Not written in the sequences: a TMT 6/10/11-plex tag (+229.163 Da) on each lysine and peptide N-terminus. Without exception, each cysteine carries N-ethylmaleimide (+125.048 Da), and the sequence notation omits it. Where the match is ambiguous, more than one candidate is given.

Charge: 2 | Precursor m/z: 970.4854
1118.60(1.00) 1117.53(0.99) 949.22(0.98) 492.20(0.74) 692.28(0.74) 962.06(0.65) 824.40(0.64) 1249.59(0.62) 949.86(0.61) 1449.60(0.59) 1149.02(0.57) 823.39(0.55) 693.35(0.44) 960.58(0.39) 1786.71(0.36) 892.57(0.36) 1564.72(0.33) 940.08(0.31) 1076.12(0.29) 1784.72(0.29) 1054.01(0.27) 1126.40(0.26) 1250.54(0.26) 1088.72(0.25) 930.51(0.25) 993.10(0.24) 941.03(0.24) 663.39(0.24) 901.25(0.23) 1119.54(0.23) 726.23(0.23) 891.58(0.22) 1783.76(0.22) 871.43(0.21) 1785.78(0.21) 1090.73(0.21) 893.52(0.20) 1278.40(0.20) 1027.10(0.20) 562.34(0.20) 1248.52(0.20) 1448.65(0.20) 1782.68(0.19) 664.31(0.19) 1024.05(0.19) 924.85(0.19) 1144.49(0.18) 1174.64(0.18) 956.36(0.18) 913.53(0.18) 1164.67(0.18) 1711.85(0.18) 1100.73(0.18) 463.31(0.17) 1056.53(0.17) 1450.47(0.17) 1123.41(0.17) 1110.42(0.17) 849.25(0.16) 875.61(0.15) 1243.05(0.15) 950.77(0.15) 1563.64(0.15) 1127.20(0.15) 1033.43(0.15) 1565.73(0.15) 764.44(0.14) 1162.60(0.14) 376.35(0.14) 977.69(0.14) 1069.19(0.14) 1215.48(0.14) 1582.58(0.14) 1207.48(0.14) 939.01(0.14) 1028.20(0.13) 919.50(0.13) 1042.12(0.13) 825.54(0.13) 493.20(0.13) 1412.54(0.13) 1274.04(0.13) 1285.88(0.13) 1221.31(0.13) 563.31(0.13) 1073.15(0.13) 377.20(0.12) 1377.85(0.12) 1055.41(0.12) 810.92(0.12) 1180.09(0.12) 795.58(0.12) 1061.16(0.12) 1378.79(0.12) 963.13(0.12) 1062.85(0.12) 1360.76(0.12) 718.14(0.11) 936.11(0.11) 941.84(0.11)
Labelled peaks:
376.35,y1
463.31,y2
562.34,y3
663.39,y4
1117.53,y7
1248.52,y8
1448.65,y10
1563.64,y11
377.20,b1
492.20,b2
563.31,b3
692.28,b4
823.39,b5
1564.72,b11
493.20,b2 iso1
1565.73,b11 iso1
Suggested sequence: FDAEMPCETVSK
Reliability: 0.99
Mass error: +4.6 ppm
Matched intensity: 21%
Bond coverage: 9 of 11
Protein match: Kinesin-like protein KIF16B (Kif16b, B1AVY7)
Organism: Mus musculus
Measured neutral mass: 1938.956 Da

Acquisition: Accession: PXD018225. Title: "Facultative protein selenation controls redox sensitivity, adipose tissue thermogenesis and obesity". Taxonomy: Mus musculus. The proteins underwent trypsin digestion. For these measurements the instrument was LTQ Orbitrap Velos and fragmentation was done by CID. The fragment scans are low resolution (about ±0.5 m/z).